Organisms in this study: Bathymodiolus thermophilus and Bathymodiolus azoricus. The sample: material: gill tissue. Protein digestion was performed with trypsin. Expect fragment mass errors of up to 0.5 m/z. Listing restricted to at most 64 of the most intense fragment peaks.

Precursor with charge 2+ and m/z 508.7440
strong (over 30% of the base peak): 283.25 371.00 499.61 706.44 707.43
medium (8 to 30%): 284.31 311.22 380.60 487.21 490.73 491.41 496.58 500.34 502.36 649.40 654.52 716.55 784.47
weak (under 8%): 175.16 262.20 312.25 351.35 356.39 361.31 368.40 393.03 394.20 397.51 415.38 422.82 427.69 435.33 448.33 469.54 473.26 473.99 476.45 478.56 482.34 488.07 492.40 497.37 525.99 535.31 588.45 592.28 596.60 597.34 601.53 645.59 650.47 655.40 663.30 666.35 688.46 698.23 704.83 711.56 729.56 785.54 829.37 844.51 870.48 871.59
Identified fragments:
175.16  y1
361.31  y3
448.33  y4
535.31  y5
592.28  y6
649.40  y7
706.44  y8
311.22  b2
482.34  b5
688.46  y8-H2O
283.25  a2
499.61  prec-H2O^2
650.47  y7 13C
707.43  y8 13C
Match: FYGGGSSSVR
ID confidence: 99%
Modifications: none
Chemical formula: C44H65N13O15
Mass error: +1.1 ppm
Cleavages seen: 7 of 9
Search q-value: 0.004
Observed mass: 1015.473 Da
Residues whose order the peaks leave open: F1-Y2, S8-V9